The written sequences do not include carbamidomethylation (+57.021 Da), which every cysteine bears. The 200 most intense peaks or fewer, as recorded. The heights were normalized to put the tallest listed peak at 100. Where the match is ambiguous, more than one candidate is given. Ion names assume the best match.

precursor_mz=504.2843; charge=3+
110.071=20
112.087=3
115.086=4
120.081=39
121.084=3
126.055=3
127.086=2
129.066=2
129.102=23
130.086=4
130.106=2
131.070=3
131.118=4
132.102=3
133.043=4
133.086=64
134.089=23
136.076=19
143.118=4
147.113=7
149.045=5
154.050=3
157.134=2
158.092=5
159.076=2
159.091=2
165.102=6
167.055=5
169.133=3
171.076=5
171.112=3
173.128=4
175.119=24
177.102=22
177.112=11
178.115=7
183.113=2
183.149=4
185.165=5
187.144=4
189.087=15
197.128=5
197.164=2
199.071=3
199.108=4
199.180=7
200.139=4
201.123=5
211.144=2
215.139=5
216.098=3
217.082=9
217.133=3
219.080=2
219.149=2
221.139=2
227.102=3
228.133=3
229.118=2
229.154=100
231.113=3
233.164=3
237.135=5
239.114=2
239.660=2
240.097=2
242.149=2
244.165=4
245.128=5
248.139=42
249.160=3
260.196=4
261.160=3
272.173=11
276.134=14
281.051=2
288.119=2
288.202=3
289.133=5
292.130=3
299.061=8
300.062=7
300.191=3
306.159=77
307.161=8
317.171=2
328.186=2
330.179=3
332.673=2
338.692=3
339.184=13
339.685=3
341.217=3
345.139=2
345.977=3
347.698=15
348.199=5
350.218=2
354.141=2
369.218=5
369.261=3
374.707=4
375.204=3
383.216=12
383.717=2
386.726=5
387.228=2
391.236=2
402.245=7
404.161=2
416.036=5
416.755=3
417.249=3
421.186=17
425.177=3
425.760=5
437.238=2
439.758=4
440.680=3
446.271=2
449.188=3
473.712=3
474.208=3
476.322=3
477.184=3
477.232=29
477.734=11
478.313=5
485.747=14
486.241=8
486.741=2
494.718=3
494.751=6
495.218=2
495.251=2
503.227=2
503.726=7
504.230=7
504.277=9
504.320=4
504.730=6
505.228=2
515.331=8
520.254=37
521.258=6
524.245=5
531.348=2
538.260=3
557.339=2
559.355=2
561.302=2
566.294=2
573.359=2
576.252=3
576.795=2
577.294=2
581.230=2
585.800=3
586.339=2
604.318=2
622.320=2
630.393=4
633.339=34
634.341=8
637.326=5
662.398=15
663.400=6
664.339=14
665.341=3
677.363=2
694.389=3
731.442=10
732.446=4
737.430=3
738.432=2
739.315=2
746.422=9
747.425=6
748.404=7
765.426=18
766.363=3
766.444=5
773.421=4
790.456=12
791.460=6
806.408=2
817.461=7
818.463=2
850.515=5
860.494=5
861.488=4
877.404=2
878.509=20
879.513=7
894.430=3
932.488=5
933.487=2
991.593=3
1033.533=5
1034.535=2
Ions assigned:
110.07,immonium H
112.09,immonium R-NH3
158.09,y1-NH3
175.12,y1
239.66,b4²⁺
288.12,internal TDA
289.13,y2-NH3
306.16,y2
307.16,y2 isotope
317.17,y5²⁺
328.19,internal IVD
338.69,b6-H2O²⁺
339.18,b6-NH3²⁺
339.69,b6-NH3²⁺ isotope
347.70,b6²⁺
348.20,b6²⁺ isotope
350.22,internal IVH
354.14,internal HTD
374.71,b7-NH3²⁺
383.22,b7²⁺
383.72,b7²⁺ isotope
404.16,y3-NH3
421.19,y3
425.18,internal HTDA
439.76,b8²⁺
478.31,b4
520.25,y4
521.26,y4 isotope
576.80,y10-H2O²⁺
577.29,y10-H2O²⁺ isotope
585.80,y10²⁺
633.34,y5
634.34,y5 isotope
677.36,b6-NH3
694.39,b6
737.43,a7
738.43,a7 isotope
746.42,y6
747.43,y6 isotope
748.40,b7-NH3
765.43,b7
817.46,y7
818.46,y7 isotope
850.52,a8
860.49,b8-H2O
878.51,b8
879.51,b8 isotope
932.49,y8
933.49,y8 isotope
991.59,b9
1033.53,y9
1034.54,y9 isotope
Proposed peptide: KIVHTDALIVDMR
Match confidence: 0.99
PTMs: none; Chemical formula: C66H115N19O19S; Theoretical neutral mass: 1509.8337 Da; Precursor mass error: -1.8 ppm; Explained intensity: 32%; Bond coverage: 10 of 12; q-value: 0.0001; Measured neutral mass: 1509.831 Da; Stretches of unproven order: K1-V3

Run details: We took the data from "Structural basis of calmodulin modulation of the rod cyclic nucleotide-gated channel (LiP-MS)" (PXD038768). Species: Bos taurus. Recorded for this sample: material: rod outer segment membranes. Protein digestion was performed with trypsin. Spectra were recorded on Orbitrap Exploris 480 using HCD fragmentation.